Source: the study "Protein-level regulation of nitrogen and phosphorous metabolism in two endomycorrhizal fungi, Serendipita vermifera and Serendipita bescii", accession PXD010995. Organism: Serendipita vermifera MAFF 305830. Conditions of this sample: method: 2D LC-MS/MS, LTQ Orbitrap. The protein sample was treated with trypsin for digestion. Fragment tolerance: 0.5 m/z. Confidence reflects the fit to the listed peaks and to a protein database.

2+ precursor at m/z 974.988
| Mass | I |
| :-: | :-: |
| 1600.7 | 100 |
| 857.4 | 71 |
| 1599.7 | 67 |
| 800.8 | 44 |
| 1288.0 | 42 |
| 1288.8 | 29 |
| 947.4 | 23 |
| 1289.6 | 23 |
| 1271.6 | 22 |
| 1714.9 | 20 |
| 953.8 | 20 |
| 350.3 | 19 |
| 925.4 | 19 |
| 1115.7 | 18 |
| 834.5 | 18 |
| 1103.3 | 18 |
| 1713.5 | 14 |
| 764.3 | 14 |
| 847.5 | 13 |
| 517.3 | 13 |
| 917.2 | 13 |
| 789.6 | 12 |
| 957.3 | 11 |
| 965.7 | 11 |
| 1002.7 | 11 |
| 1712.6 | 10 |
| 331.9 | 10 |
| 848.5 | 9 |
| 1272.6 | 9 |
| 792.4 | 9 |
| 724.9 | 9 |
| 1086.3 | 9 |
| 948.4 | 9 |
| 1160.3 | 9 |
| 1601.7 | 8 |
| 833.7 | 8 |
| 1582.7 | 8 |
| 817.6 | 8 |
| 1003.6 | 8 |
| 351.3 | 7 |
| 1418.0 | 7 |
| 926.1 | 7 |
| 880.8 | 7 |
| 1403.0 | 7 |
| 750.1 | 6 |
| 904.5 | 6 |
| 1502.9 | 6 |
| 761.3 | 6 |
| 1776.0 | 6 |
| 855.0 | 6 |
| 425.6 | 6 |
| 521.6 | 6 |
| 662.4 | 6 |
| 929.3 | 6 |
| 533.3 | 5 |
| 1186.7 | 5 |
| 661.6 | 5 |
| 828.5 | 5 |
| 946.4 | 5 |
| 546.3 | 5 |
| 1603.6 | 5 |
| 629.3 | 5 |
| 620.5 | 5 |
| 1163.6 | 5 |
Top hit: VHLPVDQGGVLATENQ[Deamidated]N[Deamidated]R, 0.45; alternatively VHLPVDQGGVLATEN[Deamidated]Q[Deamidated]NR, 0.35; alternatively VHLPVDQGGVLATEN[Deamidated]QN[Deamidated]R, 0.15
From protein: chitin deacetylase (M408DRAFT_16846, A0A0C3B5V2) | Species: Serendipita vermifera
Marked peaks (best match): 350.3: b3, 533.3: y4, 546.3: b5, 661.6: b6, 662.4: y5, 761.3: a7, 789.6: b7, 800.8: y15++, 828.5: b8-H2O, 834.5: y7, 925.4: y17++, 947.4: y8, 948.4: y8 isotope, 1002.7: b10, 1003.6: b10 isotope, 1115.7: b11, 1186.7: b12, 1271.6: y12-NH3, 1272.6: y12-NH3 isotope, 1288.0: b13, 1582.7: y15-NH3, 1599.7: y15